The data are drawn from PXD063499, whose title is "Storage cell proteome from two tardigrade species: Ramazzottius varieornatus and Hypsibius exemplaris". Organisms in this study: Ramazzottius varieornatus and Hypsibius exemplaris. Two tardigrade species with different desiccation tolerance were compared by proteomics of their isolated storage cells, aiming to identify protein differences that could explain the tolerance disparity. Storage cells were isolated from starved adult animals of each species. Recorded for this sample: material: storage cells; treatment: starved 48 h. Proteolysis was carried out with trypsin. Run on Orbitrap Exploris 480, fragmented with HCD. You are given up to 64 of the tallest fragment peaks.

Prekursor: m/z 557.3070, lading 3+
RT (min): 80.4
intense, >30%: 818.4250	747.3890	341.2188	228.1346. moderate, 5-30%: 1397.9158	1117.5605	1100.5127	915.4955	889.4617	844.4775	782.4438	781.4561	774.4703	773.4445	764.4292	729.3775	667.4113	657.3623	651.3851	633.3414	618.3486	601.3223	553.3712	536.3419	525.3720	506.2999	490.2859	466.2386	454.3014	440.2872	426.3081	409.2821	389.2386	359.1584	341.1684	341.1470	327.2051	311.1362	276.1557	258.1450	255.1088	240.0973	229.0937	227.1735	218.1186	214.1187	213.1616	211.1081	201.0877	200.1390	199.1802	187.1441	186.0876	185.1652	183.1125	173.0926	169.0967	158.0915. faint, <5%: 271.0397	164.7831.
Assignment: INILVNNAAEQTLEK
Match confidence: confident
PTMs: none | Error: -3.3 ppm | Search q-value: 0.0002 | Organism: Ramazzottius varieornatus | Order not shown by the fragments: I1-N2, E14-K15
Ions assigned:
- y2, 276.1557
- y3, 389.2386
- y4, 490.2859
- y5, 618.3486
- y6, 747.3890
- y7, 818.4250
- y8, 889.4617
- b2, 228.1346
- b3, 341.2188
- b4, 454.3014
- b5, 553.3712
- b6, 667.4113
- b7, 781.4561
- y2-H2O, 258.1450
- y5-NH3, 601.3223
- y6-H2O, 729.3775
- y10-NH3, 1100.5127
- b2-NH3, 211.1081
- b5-NH3, 536.3419
- b7-NH3, 764.4292
- a2, 200.1390
- a4, 426.3081
- a5, 525.3720
- internal NA-CO, 158.0915
- internal AE-CO, 173.0926
- internal LV-CO, 185.1652
- internal NA, 186.0876
- internal IL-CO, 199.1802
- internal AE, 201.0877
- internal LV, 213.1616
- internal VN, 214.1187
- internal IL, 227.1735
- internal NN, 229.0937
- internal LVN, 327.2051
- internal EQT-H2O, 341.1470
- internal EQT, 359.1584
- internal NILV, 440.2872